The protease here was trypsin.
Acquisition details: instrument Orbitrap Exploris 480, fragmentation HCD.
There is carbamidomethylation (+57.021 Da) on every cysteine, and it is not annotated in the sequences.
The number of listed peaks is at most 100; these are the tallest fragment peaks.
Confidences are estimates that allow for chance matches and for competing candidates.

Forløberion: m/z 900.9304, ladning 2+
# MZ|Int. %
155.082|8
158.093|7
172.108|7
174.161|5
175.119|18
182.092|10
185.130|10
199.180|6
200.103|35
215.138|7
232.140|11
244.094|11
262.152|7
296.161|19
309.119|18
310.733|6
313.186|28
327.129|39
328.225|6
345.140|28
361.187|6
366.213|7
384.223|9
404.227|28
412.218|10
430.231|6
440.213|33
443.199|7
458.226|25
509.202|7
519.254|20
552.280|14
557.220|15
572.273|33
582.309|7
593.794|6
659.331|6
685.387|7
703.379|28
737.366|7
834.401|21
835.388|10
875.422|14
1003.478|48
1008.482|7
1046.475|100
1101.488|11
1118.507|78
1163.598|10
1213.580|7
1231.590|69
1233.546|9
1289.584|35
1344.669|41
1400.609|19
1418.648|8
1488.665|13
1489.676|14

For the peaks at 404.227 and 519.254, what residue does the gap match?
Observed difference: 115.027. Matching residue: aspartate (D). Residue mass: 115.027.

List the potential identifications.
1. QAIAQGWPDSIDDSAAR, 99%

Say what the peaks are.
158.093 [y1-NH3], 172.108 [a2], 175.119 [y1], 182.092 [b2-H2O], 200.103 [b2], 296.161 [b3-NH3], 313.186 [b3], 366.213 [b4-H2O], 384.223 [b4], 404.227 [y4], 519.254 [y5], 552.280 [b6-NH3], 737.366 [b7-H2O], 834.401 [y8], 1046.475 [y10], 1289.584 [y12], 1400.609 [y13-NH3], 1488.665 [y14], 1489.676 [y14 M+1]
Apparently also in the isolation window: ENTIIIDGAGDASAIEGR/2 at m/z 901.45, with 232.140 [y2], 244.094 [b2], 345.140 [b3], 458.226 [b4], 875.422 [y9], 1003.478 [y11], 1118.507 [y12], 1231.590 [y13], 1344.669 [y14]